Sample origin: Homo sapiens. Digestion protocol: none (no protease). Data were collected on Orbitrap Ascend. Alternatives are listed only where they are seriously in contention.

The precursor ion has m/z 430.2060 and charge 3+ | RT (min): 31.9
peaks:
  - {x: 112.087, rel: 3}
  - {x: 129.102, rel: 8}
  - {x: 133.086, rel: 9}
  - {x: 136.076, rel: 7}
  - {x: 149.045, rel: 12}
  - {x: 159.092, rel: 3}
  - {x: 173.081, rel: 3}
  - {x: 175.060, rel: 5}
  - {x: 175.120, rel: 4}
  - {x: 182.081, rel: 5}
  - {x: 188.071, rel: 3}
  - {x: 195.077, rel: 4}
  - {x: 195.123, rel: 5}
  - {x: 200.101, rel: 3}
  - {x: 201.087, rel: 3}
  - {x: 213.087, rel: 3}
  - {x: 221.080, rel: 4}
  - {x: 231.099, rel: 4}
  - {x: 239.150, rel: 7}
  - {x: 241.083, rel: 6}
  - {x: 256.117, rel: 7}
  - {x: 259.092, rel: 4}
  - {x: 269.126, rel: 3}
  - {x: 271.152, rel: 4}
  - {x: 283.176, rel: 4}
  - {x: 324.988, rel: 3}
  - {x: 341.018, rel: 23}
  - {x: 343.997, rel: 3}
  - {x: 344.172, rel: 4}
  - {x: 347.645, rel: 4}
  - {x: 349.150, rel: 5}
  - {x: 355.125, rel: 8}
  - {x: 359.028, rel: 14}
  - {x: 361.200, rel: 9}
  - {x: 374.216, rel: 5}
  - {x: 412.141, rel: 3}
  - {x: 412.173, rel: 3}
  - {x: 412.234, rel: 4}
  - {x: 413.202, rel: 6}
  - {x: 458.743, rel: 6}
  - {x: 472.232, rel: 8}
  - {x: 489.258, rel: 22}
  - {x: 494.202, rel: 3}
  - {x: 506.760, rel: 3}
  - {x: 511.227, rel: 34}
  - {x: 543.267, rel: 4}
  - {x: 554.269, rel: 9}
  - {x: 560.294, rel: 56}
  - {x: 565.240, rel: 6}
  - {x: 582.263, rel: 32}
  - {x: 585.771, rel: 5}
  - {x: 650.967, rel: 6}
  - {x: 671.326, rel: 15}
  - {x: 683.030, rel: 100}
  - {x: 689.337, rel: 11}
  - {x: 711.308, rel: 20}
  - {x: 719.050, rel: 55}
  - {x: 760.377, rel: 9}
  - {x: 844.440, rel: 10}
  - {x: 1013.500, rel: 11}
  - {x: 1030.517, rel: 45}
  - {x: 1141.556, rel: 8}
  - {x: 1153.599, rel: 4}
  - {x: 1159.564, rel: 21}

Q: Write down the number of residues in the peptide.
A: Residue count: 10.

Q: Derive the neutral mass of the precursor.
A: 1287.596 Da, from (m/z − 1.00728) × 3.

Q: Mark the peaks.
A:
- 361.200: y2 +RW
- 489.258: y3 +Q
- 560.294: y4 +A
- 689.337: y5 +E
- 760.377: y6 +A
- 458.743: y7^2 +R
- 1030.517: y8 +N
- 1159.564: y9 +E
- 259.092: b2 +EE
- 344.172: y2-NH3
- 472.232: y3-NH3
- 543.267: y4-NH3
- 671.326: y5-H2O
- 1013.500: y8-NH3
- 506.760: y8-H2O^2
- 1141.556: y9-H2O
- 241.083: b2-H2O
- 355.125: b3-H2O
- 511.227: b4-H2O
- 256.117: b4-H2O^2
- 582.263: b5-H2O
- 711.308: b6-H2O
- 231.099: a2
- 201.087: internal AE
- 271.152: internal NR
- 112.087: immonium R-NH3
- 159.092: immonium W

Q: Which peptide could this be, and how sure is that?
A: EENRAEAQRW
Match confidence: 99%

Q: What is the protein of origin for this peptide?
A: Sphingosine kinase 2 (SPHK2, Q9NRA0), residues 144 to 153.

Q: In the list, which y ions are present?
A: y2, y3, y4, y5, y6, y7, y8 and y9.

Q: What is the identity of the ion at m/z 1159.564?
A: At m/z 1159.564 the ion is y9, which denotes the last 9 residues (ENRAEAQRW), charge 1+.

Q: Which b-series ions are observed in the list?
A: b2.